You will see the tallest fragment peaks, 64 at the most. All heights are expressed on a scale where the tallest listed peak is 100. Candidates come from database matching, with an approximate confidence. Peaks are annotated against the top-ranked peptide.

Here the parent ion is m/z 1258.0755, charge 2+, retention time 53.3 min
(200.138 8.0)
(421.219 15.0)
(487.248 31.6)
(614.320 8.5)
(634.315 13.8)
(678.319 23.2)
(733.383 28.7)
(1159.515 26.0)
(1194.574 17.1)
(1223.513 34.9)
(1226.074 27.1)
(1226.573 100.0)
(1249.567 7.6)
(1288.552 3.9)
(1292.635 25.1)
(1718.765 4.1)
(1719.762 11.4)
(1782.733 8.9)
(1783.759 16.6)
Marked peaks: 421.219: y3 +VM(+15.99)R, 678.319: y6 +AAD, 1223.513: y10, 487.248: b5, 634.315: b6 +F, 733.383: b7 +V, 1292.635: b12, 614.320: y6-CH4SO, 1159.515: y10-CH4SO, 1288.552: y11-CH4SO, 1718.765: y15-CH4SO, 1226.074: precursor-CH4SO++, 200.138: AK internal
Putative IDs:
1. TAAKDFVTTEVEPM(+15.99)WDAADVM(+15.99)R, strong, 90%
Theoretical neutral mass: 2514.1407 Da
Precursor error: -1.7 ppm
Backbone bonds with an ion: 6 of 21
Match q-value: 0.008
Order not fixed by the main ion series: T1-D5, T8-E12, P13-D16, A17-D19, V20-R22

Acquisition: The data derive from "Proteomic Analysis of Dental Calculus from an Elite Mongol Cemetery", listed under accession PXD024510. Experimental condition: organism: Homo sapiens; material: dental calculus (archaeological); extract: SP3 protein extraction, trypsin digest. The enzyme used for digestion was trypsin. The peptides were measured on Q Exactive.